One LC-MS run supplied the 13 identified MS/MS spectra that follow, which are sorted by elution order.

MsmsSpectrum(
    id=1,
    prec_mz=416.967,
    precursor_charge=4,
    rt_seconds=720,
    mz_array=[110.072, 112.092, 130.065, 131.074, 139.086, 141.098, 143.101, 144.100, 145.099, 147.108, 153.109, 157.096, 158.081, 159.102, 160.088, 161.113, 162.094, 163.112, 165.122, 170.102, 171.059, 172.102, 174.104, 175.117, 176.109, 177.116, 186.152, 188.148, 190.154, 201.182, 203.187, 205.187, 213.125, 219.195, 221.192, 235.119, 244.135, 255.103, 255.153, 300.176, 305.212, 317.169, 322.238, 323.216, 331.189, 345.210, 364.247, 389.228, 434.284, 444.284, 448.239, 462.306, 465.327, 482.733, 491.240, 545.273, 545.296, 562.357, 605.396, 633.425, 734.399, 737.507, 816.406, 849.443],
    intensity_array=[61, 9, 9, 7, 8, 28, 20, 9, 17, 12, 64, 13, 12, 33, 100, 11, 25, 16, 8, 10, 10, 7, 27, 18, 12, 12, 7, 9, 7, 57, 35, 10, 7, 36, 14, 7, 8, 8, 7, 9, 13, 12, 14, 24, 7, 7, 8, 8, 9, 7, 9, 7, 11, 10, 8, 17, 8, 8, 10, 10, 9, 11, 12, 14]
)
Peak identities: {"y1+ +R": 175.117, "y4+ +PSW": 545.273, "y6+ +DR": 816.406, "b4+": 734.399, "b5+ +D": 849.443, "b6++ +D": 482.733, "cleaved tag": 305.212}
Top candidate: [+304.2054]-RGTDDDRPSWR (0.90)
PTMs: an iTRAQ 8-plex tag on the N-terminus
Explained intensity: 9%
Protein: Eukaryotic translation initiation factor 3 subunit A (Eif3a, P23116)
Species: Mus musculus
Order not fixed by the main ion series: R1-D4, P8-W10

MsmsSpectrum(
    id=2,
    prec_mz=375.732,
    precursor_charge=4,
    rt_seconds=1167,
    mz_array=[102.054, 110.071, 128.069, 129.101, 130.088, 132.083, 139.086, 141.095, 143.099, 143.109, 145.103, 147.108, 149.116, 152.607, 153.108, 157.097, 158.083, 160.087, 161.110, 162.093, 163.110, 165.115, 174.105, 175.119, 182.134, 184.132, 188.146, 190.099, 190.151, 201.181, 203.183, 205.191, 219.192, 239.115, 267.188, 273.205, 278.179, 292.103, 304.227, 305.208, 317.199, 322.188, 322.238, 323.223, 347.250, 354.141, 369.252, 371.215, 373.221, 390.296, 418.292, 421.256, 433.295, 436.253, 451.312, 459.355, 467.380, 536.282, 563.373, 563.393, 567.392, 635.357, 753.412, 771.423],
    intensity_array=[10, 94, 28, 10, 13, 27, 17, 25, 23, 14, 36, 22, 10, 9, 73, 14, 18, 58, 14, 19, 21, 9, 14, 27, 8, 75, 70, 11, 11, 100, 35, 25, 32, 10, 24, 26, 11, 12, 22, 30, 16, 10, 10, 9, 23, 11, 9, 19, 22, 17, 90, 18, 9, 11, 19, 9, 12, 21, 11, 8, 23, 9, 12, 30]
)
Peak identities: {"y1+ +R": 175.119, "y2+ +F": 322.188, "y3+ +V": 421.256, "y4+ +D": 536.282, "y5+ +V": 635.357, "b2++ +[+304.2054]-K[+304.2054]Q": 433.295}
Top candidate: [+304.2054]-K[+304.2054]QVDVFR (0.90)
PTMs: an iTRAQ 8-plex tag on the N-terminus and an iTRAQ 8-plex tag on K1
Explained intensity: 6%
Protein: Proteasome activator complex subunit 2 (Psme2, P97372)
Species: Mus musculus
Order not fixed by the main ion series: K1-Q2

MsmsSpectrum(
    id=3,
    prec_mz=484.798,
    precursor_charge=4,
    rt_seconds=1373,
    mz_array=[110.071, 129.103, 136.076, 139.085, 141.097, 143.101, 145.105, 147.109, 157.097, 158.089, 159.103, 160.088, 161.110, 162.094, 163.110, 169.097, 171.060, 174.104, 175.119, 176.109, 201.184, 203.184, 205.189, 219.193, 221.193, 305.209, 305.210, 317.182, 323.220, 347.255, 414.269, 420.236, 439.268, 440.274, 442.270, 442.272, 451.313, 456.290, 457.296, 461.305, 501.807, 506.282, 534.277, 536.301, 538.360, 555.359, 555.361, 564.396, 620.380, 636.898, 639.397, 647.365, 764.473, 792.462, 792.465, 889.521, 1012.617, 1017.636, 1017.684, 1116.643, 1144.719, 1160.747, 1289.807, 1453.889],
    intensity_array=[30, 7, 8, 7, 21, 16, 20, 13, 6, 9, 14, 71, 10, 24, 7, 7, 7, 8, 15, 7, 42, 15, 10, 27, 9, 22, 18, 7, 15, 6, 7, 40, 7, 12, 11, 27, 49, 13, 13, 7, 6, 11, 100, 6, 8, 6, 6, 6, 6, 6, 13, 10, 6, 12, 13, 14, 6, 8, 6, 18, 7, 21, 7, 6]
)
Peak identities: {"y1+ +K[+304.2054]": 451.313, "y2+ +I": 564.396, "y8+": 1144.719, "b1+ +[+304.2054]-R": 461.305, "b4+ +PYA": 792.465, "b5+ +P": 889.521, "b6++ +I": 501.807, "b7+ +N": 1116.643, "a4+": 764.473, "immonium Y": 136.076, "cleaved tag": 305.210}
Top candidate: [+304.2054]-RPYAPINANAIK[+304.2054] (0.90)
PTMs: an iTRAQ 8-plex tag on the N-terminus and an iTRAQ 8-plex tag on K12
Explained intensity: 16%
Protein: Metastasis-associated protein MTA2 (Mta2, Q9R190)
Species: Mus musculus
Order not fixed by the main ion series: P2-A4, A8-A10

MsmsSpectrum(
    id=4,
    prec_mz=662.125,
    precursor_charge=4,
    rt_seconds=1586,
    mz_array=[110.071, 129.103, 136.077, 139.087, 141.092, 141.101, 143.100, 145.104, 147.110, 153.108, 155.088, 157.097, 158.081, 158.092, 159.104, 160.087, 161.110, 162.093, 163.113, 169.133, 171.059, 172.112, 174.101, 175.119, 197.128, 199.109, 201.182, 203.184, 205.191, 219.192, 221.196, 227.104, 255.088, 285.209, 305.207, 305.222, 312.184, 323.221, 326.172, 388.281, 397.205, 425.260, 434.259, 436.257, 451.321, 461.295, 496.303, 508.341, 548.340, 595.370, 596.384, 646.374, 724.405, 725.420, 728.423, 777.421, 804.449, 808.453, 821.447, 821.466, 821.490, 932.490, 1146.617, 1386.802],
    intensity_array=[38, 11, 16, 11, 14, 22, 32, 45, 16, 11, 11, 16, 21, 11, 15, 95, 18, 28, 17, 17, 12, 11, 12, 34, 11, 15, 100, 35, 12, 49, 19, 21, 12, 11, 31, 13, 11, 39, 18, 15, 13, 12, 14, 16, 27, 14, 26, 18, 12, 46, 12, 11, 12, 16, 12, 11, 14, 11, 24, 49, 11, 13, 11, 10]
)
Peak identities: {"y1+ +R": 175.119, "y3+ +IH": 425.260, "y4+ +A": 496.303, "y5+ +V": 595.370, "y6+ +E": 724.405, "y7+ +P": 821.466, "y10+ +PVE": 1146.617, "b4+": 808.453, "y1-NH3+": 158.092, "y7-NH3+": 804.449, "y8-H2O+": 932.490, "int PVE": 326.172, "immonium H": 110.071}
Top candidate: [+42.0106]-AFK[+304.2054]DTGK[+304.2054]TPVEPEVAIHR (0.90)
PTMs: acetylation on the N-terminus, an iTRAQ 8-plex tag on K3 and an iTRAQ 8-plex tag on K7
Explained intensity: 22%
Protein: Small ribosomal subunit protein uS10 (Rps20, P60867)
Species: Mus musculus
Order not fixed by the main ion series: A1-D4, T5-T8, P9-E11, I16-H17

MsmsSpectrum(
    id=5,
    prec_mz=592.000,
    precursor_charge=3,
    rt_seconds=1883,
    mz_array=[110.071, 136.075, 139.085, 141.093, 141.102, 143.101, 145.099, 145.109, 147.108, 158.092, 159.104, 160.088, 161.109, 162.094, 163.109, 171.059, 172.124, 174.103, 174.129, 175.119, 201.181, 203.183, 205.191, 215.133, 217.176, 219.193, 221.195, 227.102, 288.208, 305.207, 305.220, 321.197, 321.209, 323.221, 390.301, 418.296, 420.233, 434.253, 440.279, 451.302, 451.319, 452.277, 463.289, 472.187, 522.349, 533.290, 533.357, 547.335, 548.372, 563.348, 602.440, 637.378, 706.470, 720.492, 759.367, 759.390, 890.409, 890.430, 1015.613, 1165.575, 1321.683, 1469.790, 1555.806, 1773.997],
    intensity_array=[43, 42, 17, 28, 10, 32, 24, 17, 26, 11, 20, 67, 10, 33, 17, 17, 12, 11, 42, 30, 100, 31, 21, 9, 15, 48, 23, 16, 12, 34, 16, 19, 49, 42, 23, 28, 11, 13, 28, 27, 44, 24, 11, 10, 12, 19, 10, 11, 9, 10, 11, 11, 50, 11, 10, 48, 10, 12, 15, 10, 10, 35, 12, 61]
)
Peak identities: {"y1+ +R": 175.119, "y2+ +I": 288.208, "y4+ +MN": 533.290, "y6+ +PE": 759.390, "y7+ +M": 890.430, "b1+ +[+304.2054]-F": 452.277, "b3+ +K[+304.2054]M": 1015.613, "y1-NH3+": 158.092, "b7-NH3+": 1469.790}
Top candidate: [+304.2054]-FK[+304.2054]MPEMNIR (0.90)
PTMs: an iTRAQ 8-plex tag on the N-terminus and an iTRAQ 8-plex tag on K2
Explained intensity: 13%
Protein: AHNAK nucleoprotein (Ahnak, E9Q616)
Species: Mus musculus
Order not fixed by the main ion series: P4-E5, M6-N7

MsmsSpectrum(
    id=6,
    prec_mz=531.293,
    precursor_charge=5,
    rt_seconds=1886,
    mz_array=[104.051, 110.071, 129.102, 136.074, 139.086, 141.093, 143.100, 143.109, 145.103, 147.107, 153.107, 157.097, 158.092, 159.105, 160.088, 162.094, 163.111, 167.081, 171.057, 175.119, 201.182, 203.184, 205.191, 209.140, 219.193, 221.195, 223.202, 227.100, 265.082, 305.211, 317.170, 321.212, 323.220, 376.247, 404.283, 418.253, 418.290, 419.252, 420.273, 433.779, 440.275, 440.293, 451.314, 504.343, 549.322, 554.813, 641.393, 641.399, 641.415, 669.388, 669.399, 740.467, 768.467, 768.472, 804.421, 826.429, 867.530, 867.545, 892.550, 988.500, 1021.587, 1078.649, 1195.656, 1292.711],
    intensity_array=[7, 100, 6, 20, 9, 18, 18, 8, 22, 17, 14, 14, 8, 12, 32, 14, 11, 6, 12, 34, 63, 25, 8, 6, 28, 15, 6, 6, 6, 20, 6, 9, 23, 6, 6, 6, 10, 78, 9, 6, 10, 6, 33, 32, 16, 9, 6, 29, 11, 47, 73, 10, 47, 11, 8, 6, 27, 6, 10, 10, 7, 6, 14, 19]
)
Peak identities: {"y1+ +R": 175.119, "y5+": 892.550, "y6+ +E": 1021.587, "y7++ +S": 554.813, "y8+ +S": 1195.656, "y9+ +P": 1292.711, "b1+ +[+304.2054]-N": 419.252, "b3+ +LH": 669.399, "b4+ +V": 768.467, "b5+ +V": 867.530, "y1-NH3+": 158.092, "b7-H2O++": 549.322, "a2+": 504.343, "a3+": 641.399, "a4+": 740.467, "immonium M": 104.051, "immonium H": 110.071, "cleaved tag": 305.211}
Top candidate: [+304.2054]-NLHVVFTMNPSSEGLK[+304.2054]DR (0.99)
PTMs: an iTRAQ 8-plex tag on the N-terminus and an iTRAQ 8-plex tag on K16
Explained intensity: 46%
Protein: Cytoplasmic dynein 1 heavy chain 1 (Dync1h1, Q9JHU4)
Species: Mus musculus
Order not fixed by the main ion series: L2-H3, F6-N9, G14-D17

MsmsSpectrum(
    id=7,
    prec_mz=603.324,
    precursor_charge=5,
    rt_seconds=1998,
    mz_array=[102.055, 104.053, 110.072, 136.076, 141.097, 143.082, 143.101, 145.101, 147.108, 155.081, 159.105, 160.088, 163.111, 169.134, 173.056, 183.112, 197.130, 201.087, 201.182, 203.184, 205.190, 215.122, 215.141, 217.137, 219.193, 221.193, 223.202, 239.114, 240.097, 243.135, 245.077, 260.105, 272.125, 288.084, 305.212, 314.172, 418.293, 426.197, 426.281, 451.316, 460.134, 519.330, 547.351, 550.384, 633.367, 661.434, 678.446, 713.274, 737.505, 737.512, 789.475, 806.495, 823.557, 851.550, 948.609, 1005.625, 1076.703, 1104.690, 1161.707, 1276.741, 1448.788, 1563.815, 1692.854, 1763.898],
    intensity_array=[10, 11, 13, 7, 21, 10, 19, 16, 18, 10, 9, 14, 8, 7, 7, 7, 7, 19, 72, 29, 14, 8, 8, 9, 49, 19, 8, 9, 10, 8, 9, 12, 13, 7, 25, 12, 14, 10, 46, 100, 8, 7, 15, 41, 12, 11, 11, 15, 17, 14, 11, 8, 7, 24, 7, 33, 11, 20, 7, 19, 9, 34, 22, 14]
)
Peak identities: {"y1+ +K[+304.2054]": 451.316, "y2+ +V": 550.384, "y3+ +Q": 678.446, "y4+ +Q": 806.495, "b1+ +[+304.2054]-K[+304.2054]": 737.512, "b2+ +N": 851.550, "b2++": 426.281, "b3+ +P": 948.609, "b4+ +G": 1005.625, "b5+ +V": 1104.690, "b6+ +G": 1161.707, "y4-NH3+": 789.475, "a2+": 823.557, "a5+": 1076.703, "int EAA": 272.125, "int GDD": 288.084, "int AEL": 314.172, "immonium E": 102.055, "immonium M": 104.053, "cleaved tag": 305.212}
Top candidate: [+304.2054]-K[+304.2054]NPGVGNGDDEAAELMQQVK[+304.2054] (0.99)
PTMs: an iTRAQ 8-plex tag on the N-terminus, an iTRAQ 8-plex tag on K1 and an iTRAQ 8-plex tag on K20
Explained intensity: 39%
Protein: Microtubule-associated protein RP/EB family member 1 (Mapre1, Q61166)
Species: Mus musculus
Order not fixed by the main ion series: N7-M16

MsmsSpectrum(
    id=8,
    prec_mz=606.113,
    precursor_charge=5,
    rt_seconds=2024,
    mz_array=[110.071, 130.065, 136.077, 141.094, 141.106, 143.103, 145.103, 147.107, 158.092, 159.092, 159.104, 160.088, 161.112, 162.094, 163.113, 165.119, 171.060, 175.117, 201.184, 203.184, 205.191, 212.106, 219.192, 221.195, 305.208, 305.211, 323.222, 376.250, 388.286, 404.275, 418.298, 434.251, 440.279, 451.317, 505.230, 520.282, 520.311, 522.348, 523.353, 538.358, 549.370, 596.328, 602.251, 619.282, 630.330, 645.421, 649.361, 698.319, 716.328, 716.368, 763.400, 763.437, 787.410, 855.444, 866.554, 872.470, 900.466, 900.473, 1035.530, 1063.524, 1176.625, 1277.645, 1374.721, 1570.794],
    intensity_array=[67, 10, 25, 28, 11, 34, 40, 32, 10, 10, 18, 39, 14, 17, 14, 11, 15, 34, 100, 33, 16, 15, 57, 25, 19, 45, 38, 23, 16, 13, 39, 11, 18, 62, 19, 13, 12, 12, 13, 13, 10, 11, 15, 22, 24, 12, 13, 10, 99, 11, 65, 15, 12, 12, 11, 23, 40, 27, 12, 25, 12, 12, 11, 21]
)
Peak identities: {"y1+ +R": 175.117, "y5+": 505.230, "y6+ +N": 619.282, "y7+ +P": 716.328, "b1+ +[+304.2054]-I": 418.298, "b3+ +C[+57.0215]A": 649.361, "b4+ +N": 763.400, "b5+ +H": 900.466, "b6+ +Y": 1063.524, "b7+ +I": 1176.625, "b8+ +T": 1277.645, "b9+ +P": 1374.721, "y1-NH3+": 158.092, "y6-NH3+": 602.251, "y7-H2O+": 698.319, "b8-H2O++": 630.330, "a5+": 872.470, "a6+": 1035.530, "immonium H": 110.071, "immonium Y": 136.077, "cleaved tag": 305.211}
Top candidate: [+304.2054]-IC[+57.0215]ANHYITPMMELK[+304.2054]PNAGSDR (0.99)
PTMs: an iTRAQ 8-plex tag on the N-terminus, carbamidomethylation on C2 and an iTRAQ 8-plex tag on K14
Explained intensity: 40%
Protein: Ran-specific GTPase-activating protein (Ranbp1, P34022)
Species: Mus musculus
Order not fixed by the main ion series: C2-A3, M10-K14, A17-D20

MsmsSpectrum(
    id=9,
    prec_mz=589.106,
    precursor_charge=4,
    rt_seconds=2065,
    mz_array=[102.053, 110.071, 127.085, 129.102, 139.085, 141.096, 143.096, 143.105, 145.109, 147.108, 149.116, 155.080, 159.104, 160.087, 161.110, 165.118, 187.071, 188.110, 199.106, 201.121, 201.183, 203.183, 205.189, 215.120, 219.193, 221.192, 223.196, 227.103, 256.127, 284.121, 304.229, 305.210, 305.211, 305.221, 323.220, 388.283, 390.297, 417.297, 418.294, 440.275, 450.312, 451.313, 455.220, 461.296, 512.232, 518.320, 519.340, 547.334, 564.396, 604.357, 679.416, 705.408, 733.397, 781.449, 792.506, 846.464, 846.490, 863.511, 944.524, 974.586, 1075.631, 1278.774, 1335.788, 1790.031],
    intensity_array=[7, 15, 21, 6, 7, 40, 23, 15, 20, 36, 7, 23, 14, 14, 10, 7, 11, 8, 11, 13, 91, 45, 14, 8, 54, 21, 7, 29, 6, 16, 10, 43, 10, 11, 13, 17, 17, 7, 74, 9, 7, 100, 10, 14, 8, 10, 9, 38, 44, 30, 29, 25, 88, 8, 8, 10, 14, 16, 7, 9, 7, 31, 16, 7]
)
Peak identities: {"y1+ +K[+304.2054]": 451.313, "y2+ +L": 564.396, "y3+ +D": 679.416, "y4+ +L": 792.506, "y7+ +GPE": 1075.631, "b1+ +[+304.2054]-I": 418.294, "b2+ +E": 547.334, "b3+ +G": 604.357, "b4+ +E": 733.397, "b5+ +L": 846.490, "b6+ +K[+304.2054]": 1278.774, "b7+ +G": 1335.788, "b9++ +PE": 781.449, "a1+": 390.297, "a2+": 519.340, "int GPE": 284.121, "immonium E": 102.053, "cleaved tag": 305.210}
Top candidate: [+304.2054]-IEGELK[+304.2054]GPELDLK[+304.2054] (0.99)
PTMs: an iTRAQ 8-plex tag on the N-terminus, an iTRAQ 8-plex tag on K6 and an iTRAQ 8-plex tag on K13
Explained intensity: 43%
Protein: AHNAK nucleoprotein (Ahnak, E9Q616)
Species: Mus musculus
Order not fixed by the main ion series: P8-E9

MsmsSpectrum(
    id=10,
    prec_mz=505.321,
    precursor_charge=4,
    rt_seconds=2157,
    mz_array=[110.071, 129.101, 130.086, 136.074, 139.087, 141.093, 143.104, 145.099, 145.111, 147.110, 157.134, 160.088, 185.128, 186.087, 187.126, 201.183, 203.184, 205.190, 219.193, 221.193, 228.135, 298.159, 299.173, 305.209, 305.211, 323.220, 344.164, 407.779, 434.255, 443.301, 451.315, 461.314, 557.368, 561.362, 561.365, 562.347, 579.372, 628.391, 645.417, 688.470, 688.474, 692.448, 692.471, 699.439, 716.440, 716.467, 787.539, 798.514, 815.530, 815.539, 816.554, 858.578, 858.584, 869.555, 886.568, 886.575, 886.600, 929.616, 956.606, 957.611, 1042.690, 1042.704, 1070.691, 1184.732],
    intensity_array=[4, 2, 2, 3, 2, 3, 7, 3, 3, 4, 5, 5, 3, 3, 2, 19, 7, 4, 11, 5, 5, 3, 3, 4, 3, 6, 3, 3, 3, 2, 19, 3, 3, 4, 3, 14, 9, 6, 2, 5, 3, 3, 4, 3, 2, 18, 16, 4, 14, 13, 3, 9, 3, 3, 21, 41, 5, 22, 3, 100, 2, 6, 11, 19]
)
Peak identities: {"y1+ +K[+304.2054]": 451.315, "y2+ +Q": 579.372, "y3+ +I": 692.471, "b1+ +[+304.2054]-R": 461.314, "b3++ +LA": 323.220, "b4+ +A": 716.467, "b5+ +V": 815.539, "b6+ +A": 886.575, "b7+ +A": 957.611, "b8+ +I": 1070.691, "b9+ +N": 1184.732, "b10++ +A": 628.391, "y2-H2O+": 561.365, "y2-NH3+": 562.347, "b2-NH3+": 557.368, "b4-NH3+": 699.439, "b5-NH3+": 798.514, "b6-NH3+": 869.555, "a4+": 688.474, "a5+": 787.539, "a6+": 858.578, "a7+": 929.616, "a8+": 1042.704, "int LA-CO": 157.134, "int LA": 185.128, "int NA": 186.087, "int IN": 228.135, "cleaved tag": 305.211}
Top candidate: [+304.2054]-RLAAVAAINAAIQK[+304.2054] (0.99)
PTMs: an iTRAQ 8-plex tag on the N-terminus and an iTRAQ 8-plex tag on K14
Explained intensity: 67%
Protein: Ras GTPase-activating-like protein IQGAP1 (Iqgap1, Q9JKF1)
Species: Mus musculus
Order not fixed by the main ion series: L2-A3

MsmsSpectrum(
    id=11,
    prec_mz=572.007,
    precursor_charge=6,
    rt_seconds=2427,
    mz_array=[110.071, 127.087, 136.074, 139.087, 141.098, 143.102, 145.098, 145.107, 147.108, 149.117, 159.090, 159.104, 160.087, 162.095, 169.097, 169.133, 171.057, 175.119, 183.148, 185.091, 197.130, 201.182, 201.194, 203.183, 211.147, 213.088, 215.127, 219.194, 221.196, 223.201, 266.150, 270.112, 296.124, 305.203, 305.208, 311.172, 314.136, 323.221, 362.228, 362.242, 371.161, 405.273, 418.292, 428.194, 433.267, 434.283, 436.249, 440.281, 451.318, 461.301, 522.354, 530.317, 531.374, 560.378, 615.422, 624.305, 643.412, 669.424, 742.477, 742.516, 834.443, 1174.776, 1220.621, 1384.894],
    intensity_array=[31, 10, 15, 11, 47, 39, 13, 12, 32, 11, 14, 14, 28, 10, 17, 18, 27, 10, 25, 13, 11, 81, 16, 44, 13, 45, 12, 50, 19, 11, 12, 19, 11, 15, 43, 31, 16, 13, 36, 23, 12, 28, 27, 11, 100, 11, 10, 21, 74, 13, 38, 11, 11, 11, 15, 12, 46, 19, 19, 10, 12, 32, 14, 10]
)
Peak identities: {"y1+ +K[+304.2054]": 451.318, "y2+ +A": 522.354, "y3+ +F": 669.424, "b1+ +[+304.2054]-G": 362.228, "b2+ +A": 433.267, "b3+ +P": 530.317, "b4+ +L": 643.412, "b5+ +V": 742.477, "b6+ +K[+304.2054]": 1174.776, "b8+ +PL": 1384.894, "a2+": 405.273, "int PTD-H2O": 296.124, "int PVN": 311.172, "int PTD": 314.136, "int PLVK[+304.2054]": 742.516}
Top candidate: [+304.2054]-GAPLVK[+304.2054]PLPVNPTDPAVTGPDIFAK[+304.2054] (0.90)
PTMs: an iTRAQ 8-plex tag on the N-terminus, an iTRAQ 8-plex tag on K6 and an iTRAQ 8-plex tag on K25
Explained intensity: 32%
Protein: Tyrosine-protein phosphatase non-receptor type 23 (Ptpn23, Q6PB44)
Species: Mus musculus
Order not fixed by the main ion series: P7-L8, P9-I22

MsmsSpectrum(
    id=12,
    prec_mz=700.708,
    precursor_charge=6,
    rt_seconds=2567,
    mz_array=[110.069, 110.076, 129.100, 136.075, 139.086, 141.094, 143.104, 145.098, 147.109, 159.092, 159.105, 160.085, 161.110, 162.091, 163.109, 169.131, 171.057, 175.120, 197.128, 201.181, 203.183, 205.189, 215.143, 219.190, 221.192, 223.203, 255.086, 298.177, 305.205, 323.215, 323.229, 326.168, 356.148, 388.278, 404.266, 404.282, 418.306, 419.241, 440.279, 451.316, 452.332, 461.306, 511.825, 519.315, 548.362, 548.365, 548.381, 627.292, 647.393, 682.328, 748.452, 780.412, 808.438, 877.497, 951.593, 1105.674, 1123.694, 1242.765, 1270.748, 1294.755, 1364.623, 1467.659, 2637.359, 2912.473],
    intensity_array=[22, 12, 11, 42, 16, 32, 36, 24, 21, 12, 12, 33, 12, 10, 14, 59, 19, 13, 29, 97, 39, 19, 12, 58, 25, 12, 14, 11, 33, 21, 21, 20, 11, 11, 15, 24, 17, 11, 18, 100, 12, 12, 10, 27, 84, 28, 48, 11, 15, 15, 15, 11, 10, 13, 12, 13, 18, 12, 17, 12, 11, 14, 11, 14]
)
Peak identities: {"y1+ +K[+304.2054]": 451.316, "y2+ +P": 548.365, "y4+ +EA": 748.452, "y5+ +E": 877.497, "b1+ +[+304.2054]-V": 404.282, "b2+ +D": 519.315, "b3+ +K[+304.2054]": 951.593, "b4++ +A": 511.825, "b5+ +T": 1123.694, "b6+ +F": 1270.748, "b20+": 2912.473, "b5-H2O+": 1105.674, "a6+": 1242.765, "int TPV": 298.177, "int PEE": 356.148, "immonium Y": 136.075}
Top candidate: [+304.2054]-VDK[+304.2054]ATFMVGSYGPRPEEYEFLTPVEEAPK[+304.2054] (0.90)
PTMs: an iTRAQ 8-plex tag on the N-terminus, an iTRAQ 8-plex tag on K3 and an iTRAQ 8-plex tag on K29
Explained intensity: 25%
Protein: Rho GDP-dissociation inhibitor 2 (Arhgdib, Q61599)
Species: Mus musculus
Order not fixed by the main ion series: M7-F20, L21-V24, E26-A27

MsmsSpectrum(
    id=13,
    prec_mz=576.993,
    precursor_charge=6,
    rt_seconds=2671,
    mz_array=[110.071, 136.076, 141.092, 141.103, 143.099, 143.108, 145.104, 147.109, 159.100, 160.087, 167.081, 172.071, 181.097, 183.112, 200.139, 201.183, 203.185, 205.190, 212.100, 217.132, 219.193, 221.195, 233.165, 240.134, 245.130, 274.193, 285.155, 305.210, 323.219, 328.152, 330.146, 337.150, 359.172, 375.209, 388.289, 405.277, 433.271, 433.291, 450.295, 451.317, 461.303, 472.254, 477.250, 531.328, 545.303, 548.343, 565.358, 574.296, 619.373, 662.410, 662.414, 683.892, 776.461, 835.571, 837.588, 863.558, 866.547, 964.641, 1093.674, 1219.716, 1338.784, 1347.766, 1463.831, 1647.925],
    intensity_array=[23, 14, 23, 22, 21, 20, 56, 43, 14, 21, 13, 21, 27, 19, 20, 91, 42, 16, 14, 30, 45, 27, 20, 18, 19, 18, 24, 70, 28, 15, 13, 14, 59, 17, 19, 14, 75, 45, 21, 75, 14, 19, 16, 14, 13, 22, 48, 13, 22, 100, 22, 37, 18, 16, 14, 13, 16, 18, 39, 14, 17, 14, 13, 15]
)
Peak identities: {"y1+ +K[+304.2054]": 451.317, "y2+ +N": 565.358, "y3+ +P": 662.414, "y4+ +N": 776.461, "b1+ +[+304.2054]-Q": 433.271, "b2++ +K[+304.2054]": 433.291, "b3+ +V": 964.641, "b4+ +E": 1093.674, "b6++ +GS": 619.373, "b7++ +E": 683.892, "b8+ +P": 1463.831, "b6-H2O+": 1219.716, "b10-H2O+": 1647.925, "a1+": 405.277, "int IGN": 285.155, "int EPT": 328.152, "int PFN": 359.172, "int PFNL": 472.254, "cleaved tag": 305.210}
Top candidate: [+304.2054]-QK[+304.2054]VEGSEPTTPFNLFIGNLNPNK[+304.2054] (0.99)
PTMs: an iTRAQ 8-plex tag on the N-terminus, an iTRAQ 8-plex tag on K2 and an iTRAQ 8-plex tag on K23
Explained intensity: 37%
Protein: Nucleolin (Ncl, P09405)
Species: Mus musculus
Order not fixed by the main ion series: G5-S6, T9-L19

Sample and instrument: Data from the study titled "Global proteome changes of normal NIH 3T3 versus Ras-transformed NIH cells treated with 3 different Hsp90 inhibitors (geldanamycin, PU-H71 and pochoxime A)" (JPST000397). Biological source: Mus musculus. Experimental condition: material: cultured fibroblast cells; time: 24 h treatment; medium: DMEM with 10% fetal bovine serum; mixed in run: normal NIH-3T3 and Ras-transformed NIH-3T3 cells treated with vehicle (DMSO), geldanamycin, PU-H71 or pochoxime A. The digest was prepared with trypsin. Measured on TripleTOF 5600.